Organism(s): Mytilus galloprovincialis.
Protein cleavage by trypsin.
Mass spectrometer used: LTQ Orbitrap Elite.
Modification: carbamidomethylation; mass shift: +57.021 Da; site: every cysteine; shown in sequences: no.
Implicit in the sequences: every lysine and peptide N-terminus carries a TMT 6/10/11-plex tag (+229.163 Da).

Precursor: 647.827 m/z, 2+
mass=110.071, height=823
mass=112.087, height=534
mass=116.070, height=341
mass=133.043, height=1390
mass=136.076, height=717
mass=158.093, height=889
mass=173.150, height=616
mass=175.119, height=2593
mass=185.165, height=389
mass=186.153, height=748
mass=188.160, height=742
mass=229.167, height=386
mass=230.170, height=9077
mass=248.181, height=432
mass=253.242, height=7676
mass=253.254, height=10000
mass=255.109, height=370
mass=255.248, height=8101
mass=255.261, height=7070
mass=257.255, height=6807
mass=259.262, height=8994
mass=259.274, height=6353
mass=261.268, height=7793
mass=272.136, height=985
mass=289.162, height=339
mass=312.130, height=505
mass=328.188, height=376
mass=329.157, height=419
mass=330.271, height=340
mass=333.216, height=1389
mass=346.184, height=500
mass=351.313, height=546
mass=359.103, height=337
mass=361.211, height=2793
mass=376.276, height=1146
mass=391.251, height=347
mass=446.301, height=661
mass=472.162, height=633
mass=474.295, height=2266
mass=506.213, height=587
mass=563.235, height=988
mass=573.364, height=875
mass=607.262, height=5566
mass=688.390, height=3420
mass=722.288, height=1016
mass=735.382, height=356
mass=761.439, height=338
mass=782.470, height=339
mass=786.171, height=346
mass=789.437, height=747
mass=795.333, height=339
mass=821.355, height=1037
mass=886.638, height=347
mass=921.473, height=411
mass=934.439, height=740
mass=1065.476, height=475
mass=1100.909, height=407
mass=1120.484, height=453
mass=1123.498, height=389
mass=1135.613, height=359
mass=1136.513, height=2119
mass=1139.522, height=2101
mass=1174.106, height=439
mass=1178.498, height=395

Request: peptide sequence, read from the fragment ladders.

Neutral mass 1293.639 Da (precursor m/z 647.827, 2+).

y fragments, read from the C-terminus, starting with one water and one proton (19.018):
y1 175.119: +156.101 = R
y2 289.162: +114.043 = N
y3 346.184: +57.022 = G
y4 506.213: +160.029 = C(+57.02)
y5 607.262: +101.049 = T
y6 722.288: +115.026 = D
y7 821.355: +99.067 = V
y8 934.439: +113.084 = L/I
What remains between the final y ion and the whole peptide (MH+)? 360.21 = M with the terminal +229.16

b series | from N-terminus | start H+ (1.007):
b1 361.211: +360.204 = M with the terminal +229.16
b2 474.295: +113.084 = L/I
b3 573.364: +99.069 = V
b4 688.390: +115.026 = D
b5 789.437: +101.047 = T

The peptide MIVDTCGNR is the match, with a theoretical mass of 1293.637 Da. The masses do not tell L from I, so that choice is not read from the ladders.

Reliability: 99%
Assigned peaks:
112.087 → R-NH3 immonium
133.043 → C(cam) immonium
158.093 → y1-NH3+
175.119 → y1+
230.170 → whole tag
272.136 → y2-NH3+
289.162 → y2+
328.188 → int IVD
329.157 → y3-NH3+
333.216 → a1+
346.184 → y3+
361.211 → b1+
446.301 → a2+
474.295 → b2+
506.213 → y4+
573.364 → b3+
607.262 → y5+
688.390 → b4+
722.288 → y6+
761.439 → a5+
789.437 → b5+
821.355 → y7+
934.439 → y8+